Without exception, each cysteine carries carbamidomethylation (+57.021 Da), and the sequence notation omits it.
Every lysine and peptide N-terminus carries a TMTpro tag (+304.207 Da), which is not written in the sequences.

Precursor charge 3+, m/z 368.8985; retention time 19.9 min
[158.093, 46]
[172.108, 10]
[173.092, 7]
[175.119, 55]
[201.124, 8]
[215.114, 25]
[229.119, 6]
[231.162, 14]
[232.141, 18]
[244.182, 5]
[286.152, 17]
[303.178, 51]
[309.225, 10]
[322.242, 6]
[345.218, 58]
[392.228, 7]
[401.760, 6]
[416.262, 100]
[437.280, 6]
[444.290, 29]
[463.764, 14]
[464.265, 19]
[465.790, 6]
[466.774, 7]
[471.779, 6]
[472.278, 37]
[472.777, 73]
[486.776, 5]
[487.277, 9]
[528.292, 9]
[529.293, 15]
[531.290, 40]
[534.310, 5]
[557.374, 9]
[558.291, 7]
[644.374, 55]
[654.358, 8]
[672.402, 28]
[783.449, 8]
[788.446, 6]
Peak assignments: 175.12 is y1 | 232.14 is y2 | 303.18 is y3 | 416.26 is y4 | 531.29 is y5 | 644.37 is y6 | 231.16 is b1^2+ | 345.22 is b3^2+ | 401.76 is b4^2+ | 437.28 is b5^2+ | 465.79 is b6^2+ | 158.09 is y1-NH3 | 215.11 is y2-NH3 | 286.15 is y3-NH3 | 557.37 is b2-NH3 | 672.40 is b3-NH3 | 201.12 is int. LD-CO | 229.12 is int. LD
Best match: RLDLAGR
P(correct): 45%
Next best: RLDIAGR (confidence 35%); RIDIAGR (confidence 20%)
The I/L forms fit the peaks equally well.
Neutral mass: 1103.674 Da

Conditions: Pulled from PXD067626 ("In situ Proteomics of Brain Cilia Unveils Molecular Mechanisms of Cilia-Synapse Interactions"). Organism(s): Mus musculus. The sample: extract: streptavidin-enriched biotinylated proteins; fraction: fraction 7. The digestion used trypsin. Peptides were fragmented with HCD.